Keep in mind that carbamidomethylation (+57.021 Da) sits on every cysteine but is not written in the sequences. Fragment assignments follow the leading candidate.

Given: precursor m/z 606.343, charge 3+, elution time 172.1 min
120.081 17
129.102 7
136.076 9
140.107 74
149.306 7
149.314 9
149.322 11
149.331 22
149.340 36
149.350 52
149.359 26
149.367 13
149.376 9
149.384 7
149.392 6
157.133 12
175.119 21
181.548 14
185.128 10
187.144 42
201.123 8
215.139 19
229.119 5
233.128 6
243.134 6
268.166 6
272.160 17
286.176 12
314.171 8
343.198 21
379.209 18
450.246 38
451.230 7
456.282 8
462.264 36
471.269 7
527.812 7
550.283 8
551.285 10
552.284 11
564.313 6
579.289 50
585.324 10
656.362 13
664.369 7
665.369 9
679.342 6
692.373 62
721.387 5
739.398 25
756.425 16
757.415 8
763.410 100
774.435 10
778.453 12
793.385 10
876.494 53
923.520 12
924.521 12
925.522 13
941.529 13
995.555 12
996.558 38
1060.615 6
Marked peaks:
m/z 175.119: y1 +R
m/z 379.209: y3 +GF
m/z 450.246: y4 +A
m/z 579.289: y5 +E
m/z 692.373: y6 +I
m/z 763.410: y7 +A
m/z 876.494: y8 +L
m/z 1060.615: y9 +K(prop)
m/z 272.160: b2 +SK(prop)
m/z 343.198: b3 +A
m/z 456.282: b4 +L
m/z 585.324: b5 +E
m/z 656.362: b6 +A
m/z 757.415: b7 +T
m/z 941.529: b8 +K(prop)
m/z 471.269: b8++
m/z 527.812: b9++ +L
m/z 739.398: b7-H2O
m/z 923.520: b8-H2O
m/z 462.264: b8-H2O++
m/z 157.133: internal-AL-CO
m/z 185.128: internal-AL
m/z 215.139: internal-LE-CO
m/z 243.134: internal-LE
m/z 268.166: internal-TK(prop)-H2O
m/z 286.176: internal-TK(prop)
m/z 314.171: internal-ALE
m/z 120.081: Imm-F
m/z 924.521: b8-H2O 13C
m/z 925.522: b8-H2O 13C2
Hits:
#1 SK(prop)ALEATK(prop)LAIEAGFR [likely, 75%]

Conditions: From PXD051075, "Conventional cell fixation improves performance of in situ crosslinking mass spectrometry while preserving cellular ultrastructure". The study's record names Escherichia coli and Homo sapiens. Sample conditions: strain: A549; material: cells; treatment: no fixation; dose: 1 mM labeling reagent; time: 30 min labeling; medium: Ham's F-12K with 10% FBS. Protein digestion was performed with trypsin. The fragmentation method was HCD, and the measurements were made on Orbitrap Eclipse.